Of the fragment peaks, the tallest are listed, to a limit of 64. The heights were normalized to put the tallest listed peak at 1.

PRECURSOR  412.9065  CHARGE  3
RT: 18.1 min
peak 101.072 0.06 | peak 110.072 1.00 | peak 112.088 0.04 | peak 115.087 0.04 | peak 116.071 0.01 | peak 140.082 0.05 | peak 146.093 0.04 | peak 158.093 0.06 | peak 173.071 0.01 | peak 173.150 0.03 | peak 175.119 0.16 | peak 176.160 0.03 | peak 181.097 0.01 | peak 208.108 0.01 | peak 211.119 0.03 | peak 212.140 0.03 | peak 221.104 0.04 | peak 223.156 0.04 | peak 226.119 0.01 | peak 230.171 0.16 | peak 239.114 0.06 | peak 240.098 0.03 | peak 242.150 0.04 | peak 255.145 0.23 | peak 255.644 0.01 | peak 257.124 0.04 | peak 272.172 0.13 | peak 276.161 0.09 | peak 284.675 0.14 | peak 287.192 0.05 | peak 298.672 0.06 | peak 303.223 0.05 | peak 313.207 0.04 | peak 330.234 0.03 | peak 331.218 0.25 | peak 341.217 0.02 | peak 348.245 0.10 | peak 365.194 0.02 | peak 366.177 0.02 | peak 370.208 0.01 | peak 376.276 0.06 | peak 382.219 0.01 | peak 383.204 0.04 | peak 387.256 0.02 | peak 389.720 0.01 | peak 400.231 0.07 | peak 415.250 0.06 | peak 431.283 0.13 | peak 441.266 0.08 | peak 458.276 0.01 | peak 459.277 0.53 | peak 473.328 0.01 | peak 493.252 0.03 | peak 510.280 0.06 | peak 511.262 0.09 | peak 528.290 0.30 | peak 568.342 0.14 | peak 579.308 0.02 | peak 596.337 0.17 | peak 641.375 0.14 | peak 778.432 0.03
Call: [+229.1629]-TQHIQQPR
Conf.: very strong, 99%
Runners-up: nothing close
Calculated monoisotopic mass: 1235.6938 Da
Mass error: +3.2 ppm
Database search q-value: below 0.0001
Protein: Death-associated protein 1 (Dap, Q91XC8)
Residues: 94-101
Observed mass: 1235.698 Da
Residues whose order the peaks leave open: none
Ions assigned:
175.12 → y1
272.17 → y2
400.23 → y3
528.29 → y4
641.38 → y5
778.43 → y6
389.72 → y6++
331.22 → b1
459.28 → b2
596.34 → b3
298.67 → b3++
158.09 → y1-NH3
255.15 → y2-NH3
382.22 → y3-H2O
383.20 → y3-NH3
510.28 → y4-H2O
511.26 → y4-NH3
441.27 → b2-H2O
579.31 → b3-NH3
303.22 → a1
431.28 → a2
568.34 → a3
226.12 → internal QP
242.15 → internal IQ
257.12 → internal QQ
370.21 → internal IQQ
101.07 → imm Q
110.07 → imm H
112.09 → imm R-NH3
230.17 → tag ion

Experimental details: Sample from Mus musculus. Recorded for this sample: material: skeletal muscle. Enzyme: trypsin. Acquisition was done on Q Exactive HF.